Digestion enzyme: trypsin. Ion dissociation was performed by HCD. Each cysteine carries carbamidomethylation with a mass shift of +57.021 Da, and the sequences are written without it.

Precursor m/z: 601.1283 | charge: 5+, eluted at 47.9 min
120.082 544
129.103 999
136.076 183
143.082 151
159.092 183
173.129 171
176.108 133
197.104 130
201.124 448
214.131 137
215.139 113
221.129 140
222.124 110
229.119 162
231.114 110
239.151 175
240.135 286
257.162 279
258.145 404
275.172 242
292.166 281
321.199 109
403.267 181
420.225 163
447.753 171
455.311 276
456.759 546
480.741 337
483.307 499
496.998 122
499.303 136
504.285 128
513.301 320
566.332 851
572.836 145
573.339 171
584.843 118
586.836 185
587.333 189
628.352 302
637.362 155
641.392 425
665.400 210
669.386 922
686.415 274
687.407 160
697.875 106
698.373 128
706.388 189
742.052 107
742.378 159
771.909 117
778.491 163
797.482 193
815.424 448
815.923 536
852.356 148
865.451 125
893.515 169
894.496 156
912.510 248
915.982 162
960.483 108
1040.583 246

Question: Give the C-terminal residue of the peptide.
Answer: Lysine, symbol K.

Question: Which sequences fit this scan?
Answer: GRVGLWKDIFTVSMNEKFDLVYKQK, very strong

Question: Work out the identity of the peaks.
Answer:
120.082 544 imm F
129.103 999 y1-H2O
136.076 183 imm Y
143.082 151 unknown
159.092 183 imm W
173.129 171 int. TV-CO
176.108 133 unknown
197.104 130 b2-NH3
201.124 448 int. TV
214.131 137 b2
215.139 113 unknown
221.129 140 unknown
222.124 110 unknown
229.119 162 int. DI
231.114 110 unknown
239.151 175 unknown
240.135 286 unknown
257.162 279 y2-H2O
258.145 404 y2-NH3
275.172 242 y2
292.166 281 int. YK
321.199 109 unknown
403.267 181 y3
420.225 163 int. YKQ
447.753 171 b8-H2O^2
455.311 276 a5
456.759 546 b8^2
480.741 337 unknown
483.307 499 b5
496.998 122 unknown
499.303 136 unknown
504.285 128 int. KDIF
513.301 320 b9^2
566.332 851 y4
572.836 145 unknown
573.339 171 unknown
584.843 118 y9^2
586.836 185 b10^2
587.333 189 b10^2 13C
628.352 302 b11-H2O^2
637.362 155 b11^2
641.392 425 a6
665.400 210 y5
669.386 922 b6
686.415 274 unknown
687.407 160 unknown
697.875 106 y11-NH3^2
698.373 128 y11-NH3^2 13C
706.388 189 y11^2
742.052 107 b19^3
742.378 159 unknown
771.909 117 y12^2
778.491 163 y6
797.482 193 b7
815.424 448 y13^2
815.923 536 y13^2 13C
852.356 148 unknown
865.451 125 unknown
893.515 169 y7
894.496 156 b8-H2O
912.510 248 b8
915.982 162 unknown
960.483 108 unknown
1040.583 246 y8

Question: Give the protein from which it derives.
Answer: Sulfotransferase 4A1 (SULT4A1, Q9BR01), residues 248 to 272.